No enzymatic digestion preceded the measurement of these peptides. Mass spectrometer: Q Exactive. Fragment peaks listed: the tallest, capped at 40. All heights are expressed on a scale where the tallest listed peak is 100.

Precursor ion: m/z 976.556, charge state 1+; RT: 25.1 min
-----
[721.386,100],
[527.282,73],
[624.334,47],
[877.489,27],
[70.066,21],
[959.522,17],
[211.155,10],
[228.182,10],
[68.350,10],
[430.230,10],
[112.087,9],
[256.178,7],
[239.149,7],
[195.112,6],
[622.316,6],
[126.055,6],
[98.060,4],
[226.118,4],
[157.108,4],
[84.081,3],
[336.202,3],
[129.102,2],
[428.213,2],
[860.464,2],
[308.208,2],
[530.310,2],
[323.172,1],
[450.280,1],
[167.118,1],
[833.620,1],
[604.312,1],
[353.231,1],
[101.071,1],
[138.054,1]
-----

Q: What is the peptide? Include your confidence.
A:
- RVPPPPQSV [95%]

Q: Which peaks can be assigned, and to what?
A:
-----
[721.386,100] y7,
[527.282,73] y5,
[624.334,47] y6,
[877.489,27] unknown,
[70.066,21] Imm-P,
[959.522,17] precursor-NH3,
[211.155,10] unknown,
[228.182,10] a2,
[68.350,10] unknown,
[430.230,10] y4,
[112.087,9] Imm-R-NH3,
[256.178,7] b2,
[239.149,7] unknown,
[195.112,6] internal-PP,
[622.316,6] unknown,
[126.055,6] unknown,
[98.060,4] unknown,
[226.118,4] internal-PQ,
[157.108,4] unknown,
[84.081,3] unknown,
[336.202,3] unknown,
[129.102,2] unknown,
[428.213,2] unknown,
[860.464,2] unknown,
[308.208,2] unknown,
[530.310,2] b5-NH3,
[323.172,1] internal-PPQ,
[450.280,1] b4,
[167.118,1] internal-PP-CO,
[833.620,1] unknown,
[604.312,1] internal-PPPPQS,
[353.231,1] b3,
[101.071,1] Imm-Q,
[138.054,1] unknown
-----

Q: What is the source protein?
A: SHC-transforming protein 1 (SHC1, P29353), residues 469 to 477.

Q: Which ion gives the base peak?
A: m/z 721.386, ion y7, the last 7 residues (PPPPQSV), charge 1+.